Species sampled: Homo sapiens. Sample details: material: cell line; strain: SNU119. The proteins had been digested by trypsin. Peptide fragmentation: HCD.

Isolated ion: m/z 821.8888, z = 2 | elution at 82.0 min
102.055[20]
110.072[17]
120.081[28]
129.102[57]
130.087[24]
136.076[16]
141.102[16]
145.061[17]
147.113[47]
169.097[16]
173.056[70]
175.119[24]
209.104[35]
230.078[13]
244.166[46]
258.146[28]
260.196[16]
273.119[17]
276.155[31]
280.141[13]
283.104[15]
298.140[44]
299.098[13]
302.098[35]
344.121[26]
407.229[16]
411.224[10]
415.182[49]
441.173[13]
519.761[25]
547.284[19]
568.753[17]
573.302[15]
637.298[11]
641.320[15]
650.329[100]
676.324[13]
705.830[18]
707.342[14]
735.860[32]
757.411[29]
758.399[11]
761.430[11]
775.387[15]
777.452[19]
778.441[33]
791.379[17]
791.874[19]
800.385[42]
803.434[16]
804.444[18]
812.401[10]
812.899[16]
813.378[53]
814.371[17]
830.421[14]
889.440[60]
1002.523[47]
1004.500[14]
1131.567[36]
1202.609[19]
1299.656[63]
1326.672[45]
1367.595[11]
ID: (+43.01)-EGNPAEINVERDEK
ID confidence: very high, 99%
Calculated mass: 1641.7594 Da
Protein: Serrate RNA effector molecule homolog (SRRT, Q9BXP5)
Protein's organism: Homo sapiens
Peak assignments: y11²⁺ = 650.329; b1 = 173.056; y11 = 1299.656; y7 = 889.440; y1-H2O = 129.102; parent-NH3²⁺ = 813.378; y8 = 1002.523; y1 = 147.113; internal PAE = 298.140; y9 = 1131.567; y13²⁺ = 735.860; y2 = 276.155; y2-H2O = 258.146; b3 = 344.121; y1-NH3 = 130.087; imm(E) = 102.055; y4 = 547.284; y10 = 1202.609; a1 = 145.061; internal PA = 169.097; internal PA-CO = 141.102; y6 = 775.387; y11-H2O²⁺ = 641.320; b2 = 230.078; b4 = 441.173; y5 = 676.324; internal PAEI = 411.224